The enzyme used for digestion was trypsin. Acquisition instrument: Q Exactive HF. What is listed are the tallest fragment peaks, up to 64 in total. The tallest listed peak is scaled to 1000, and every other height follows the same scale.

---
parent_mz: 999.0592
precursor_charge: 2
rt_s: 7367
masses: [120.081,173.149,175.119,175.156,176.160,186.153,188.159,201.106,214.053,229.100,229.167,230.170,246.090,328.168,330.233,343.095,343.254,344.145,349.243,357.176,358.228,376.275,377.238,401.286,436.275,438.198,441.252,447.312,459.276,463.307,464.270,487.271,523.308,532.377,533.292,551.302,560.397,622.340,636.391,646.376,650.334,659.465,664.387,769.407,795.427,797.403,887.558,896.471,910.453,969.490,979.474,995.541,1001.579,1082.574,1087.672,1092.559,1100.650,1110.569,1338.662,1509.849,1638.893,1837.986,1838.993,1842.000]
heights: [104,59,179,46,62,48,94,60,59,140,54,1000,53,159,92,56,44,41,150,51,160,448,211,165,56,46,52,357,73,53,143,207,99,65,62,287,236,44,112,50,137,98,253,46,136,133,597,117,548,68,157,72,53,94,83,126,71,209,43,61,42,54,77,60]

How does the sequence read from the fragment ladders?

For the precursor at m/z 999.0592 in charge state 2+, the neutral mass is 1996.104 Da.

y series, reading in from the C-terminus, initial value water plus a proton (19.018):
y1 376.275: +357.257 = K(+229.16)
y2 447.312: +71.037 = A
y3 560.397: +113.085 = L/I
y4 659.465: +99.068 = V
y6 887.558: +228.093 = a gap, perhaps D + L/I, or E + V, or M + P, or N + N
y8 1087.672: +200.114 = a gap, perhaps L/I + S, or T + V
How far from the last y ion to MH+? 909.44 = a gap of unknown composition

Starting from a proton (1.007), the b series reads from the N-terminus:
b1 377.238: +376.231 = F with the terminal +229.16
b2 464.270: +87.032 = S
b3 551.302: +87.032 = S
b4 664.387: +113.085 = L/I
b5 795.427: +131.040 = M
b6 910.453: +115.026 = D
b8 1110.569: +200.116 = a gap, perhaps L/I + S, or T + V
b10 1338.662: +228.093 = a gap, perhaps D + L/I, or E + V, or M + P, or N + N

Partial sequence: [TMT6plex]-FSSLMD[200.116][228.093]VLAK[TMT6plex]. Each L may be isoleucine.

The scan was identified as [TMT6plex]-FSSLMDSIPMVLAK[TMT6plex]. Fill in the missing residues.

200.116: SI, 200.116 by calculation
228.093: PM, 228.093 by calculation
Calculated mass 1996.114 Da; observed 1996.104 Da.

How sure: 99%
Matched peaks: y1 376.28 | y2 447.31 | y3 560.40 | y4 659.47 | y6 887.56 | y8 1087.67 | b1 377.24 | b2 464.27 | b3 551.30 | b4 664.39 | b5 795.43 | b6 910.45 | b8 1110.57 | b10 1338.66 | b3-H2O 533.29 | b4-H2O 646.38 | b7-H2O 979.47 | b8-H2O 1092.56 | a1 349.24 | a2 436.28 | a3 523.31 | a4 636.39 | a8 1082.57 | internal PM-CO 201.11 | internal PM 229.10 | internal PMV 328.17 | internal IPMV 441.25 | imm F 120.08 | whole tag 230.17
Probable co-eluting peptide: [TMT6plex]-QEYFVVAATLQDIIR (2+), giving y1 175.12 | y3 401.29 | b2 487.27 | b3 650.33 | b4 797.40 | b5 896.47 | b6 995.54